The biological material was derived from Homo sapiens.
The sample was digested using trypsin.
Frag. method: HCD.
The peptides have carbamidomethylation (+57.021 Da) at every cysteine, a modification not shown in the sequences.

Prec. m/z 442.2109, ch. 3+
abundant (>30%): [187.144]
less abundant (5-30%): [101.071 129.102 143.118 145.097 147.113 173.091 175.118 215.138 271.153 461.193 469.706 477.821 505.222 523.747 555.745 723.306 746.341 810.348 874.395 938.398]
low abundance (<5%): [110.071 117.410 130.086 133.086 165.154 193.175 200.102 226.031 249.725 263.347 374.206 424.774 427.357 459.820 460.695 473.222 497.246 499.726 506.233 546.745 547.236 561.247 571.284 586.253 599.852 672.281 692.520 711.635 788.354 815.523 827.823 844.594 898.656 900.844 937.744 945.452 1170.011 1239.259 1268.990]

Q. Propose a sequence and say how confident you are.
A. TLTAQSHM[Oxidation]YEK (0.99)

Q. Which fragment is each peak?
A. 101.071 is Q immonium; 110.071 is H immonium; 129.102 is y1-H2O+; 130.086 is y1-NH3+; 145.097 is internal TA-CO; 147.113 is y1+; 173.091 is internal TA; 187.144 is a2+; 200.102 is internal AQ; 215.138 is b2+; 460.695 is y7-H2O++; 461.193 is y7-NH3++; 469.706 is y7++; 473.222 is y8-CH4SO++; 505.222 is y8++; 523.747 is y9-CH4SO++; 546.745 is y9-H2O++; 547.236 is y9-NH3++; 555.745 is y9++; 586.253 is y4+; 723.306 is y5+; 746.341 is y6-CH4SO+; 810.348 is y6+; 938.398 is y7+

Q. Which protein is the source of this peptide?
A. Dystonin (DST, Q03001), residues 4895 to 4905.

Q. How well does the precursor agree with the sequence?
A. Theoretical m/z = 442.2116, thus error = -1.5 ppm.

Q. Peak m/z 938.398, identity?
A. You are looking at y7+ at m/z 938.398, which corresponds to the last 7 residues (QSHMYEK), charge 1+.

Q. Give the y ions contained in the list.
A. y1, y4, y5, y6, y7, y8 and y9.